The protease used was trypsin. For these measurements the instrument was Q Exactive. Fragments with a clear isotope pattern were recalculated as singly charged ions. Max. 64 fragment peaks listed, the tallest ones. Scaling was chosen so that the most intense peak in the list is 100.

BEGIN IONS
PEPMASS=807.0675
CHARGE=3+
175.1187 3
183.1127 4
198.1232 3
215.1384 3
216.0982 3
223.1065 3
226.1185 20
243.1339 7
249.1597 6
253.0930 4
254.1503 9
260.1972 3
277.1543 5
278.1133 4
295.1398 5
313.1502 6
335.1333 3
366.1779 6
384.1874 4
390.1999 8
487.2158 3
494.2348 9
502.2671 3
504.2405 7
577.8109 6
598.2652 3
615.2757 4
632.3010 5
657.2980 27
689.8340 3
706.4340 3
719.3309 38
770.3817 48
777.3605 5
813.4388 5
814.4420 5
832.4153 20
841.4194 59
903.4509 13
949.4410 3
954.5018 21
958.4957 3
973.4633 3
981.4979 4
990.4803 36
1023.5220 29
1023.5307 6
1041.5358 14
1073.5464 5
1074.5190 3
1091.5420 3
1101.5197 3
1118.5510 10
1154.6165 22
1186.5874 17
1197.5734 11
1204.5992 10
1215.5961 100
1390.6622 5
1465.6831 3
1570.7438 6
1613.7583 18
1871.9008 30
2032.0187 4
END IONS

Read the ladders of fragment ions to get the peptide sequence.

The precursor's neutral mass is 2418.181 Da, given m/z 807.0675 and charge 3+.

From a start of water plus a proton (19.018), the y ions read from the C-terminal end:
y? 390.1999: +371.1821 = a gap of unknown composition
y? 504.2405: +114.0406 = N
y? 632.3010: +128.0605 = Q
y? 719.3309: +87.0299 = S
y? 832.4153: +113.0844 = L/I
y? 903.4509: +71.0356 = A
y? 990.4803: +87.0294 = S
y? 1118.5510: +128.0707 = Q
y? 1215.5961: +97.0451 = P
y? 1465.6831: +250.0870 = possibly S + Y (order not shown)
Spacing between the final y ion and MH+: 953.50 = a gap of unknown composition

Series: b; read from: N-terminus; start: a proton (1.007):
b2 253.0930: +252.0857 = possibly D + H (order not shown)
b3 366.1779: +113.0849 = L/I
b4 494.2348: +128.0569 = Q
b5 657.2980: +163.0632 = Y
b6 770.3817: +113.0837 = L/I
b7 841.4194: +71.0377 = A
b8 954.5018: +113.0824 = L/I
b9 1041.5358: +87.0340 = S
b10 1204.5992: +163.0634 = Y

Partial sequence: {252.0857}LQYLALSYPQSALSQN{371.1821}. L is written for L/I.

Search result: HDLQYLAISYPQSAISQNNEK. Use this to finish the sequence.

Gap 252.0857 -> HD (252.086)
Gap 371.1821 -> NEK (371.180)
The peptide's calculated mass is 2418.182 Da.

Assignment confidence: 0.99
Ion assignments: 198.1232 is internal PQ-CO, 216.0982 is internal QS, 226.1185 is internal PQ, 249.1597 is internal YL-CO, 253.0930 is b2, 277.1543 is internal YL, 295.1398 is internal PQS-H2O, 313.1502 is internal PQS, 366.1779 is b3, 384.1874 is internal PQSA, 390.1999 is y3, 487.2158 is y4-NH3, 494.2348 is b4, 504.2405 is y4, 615.2757 is y5-NH3, 632.3010 is y5, 657.2980 is b5, 689.8340 is y12^2+, 719.3309 is y6, 770.3817 is b6, 832.4153 is y7, 841.4194 is b7, 903.4509 is y8, 954.5018 is b8, 973.4633 is y9-NH3, 990.4803 is y9, 1023.5220 is b9-H2O, 1041.5358 is b9, 1101.5197 is y10-NH3, 1118.5510 is y10, 1186.5874 is b10-H2O, 1204.5992 is b10, 1215.5961 is y11, 1465.6831 is y13, 1570.7438 is b14-NH3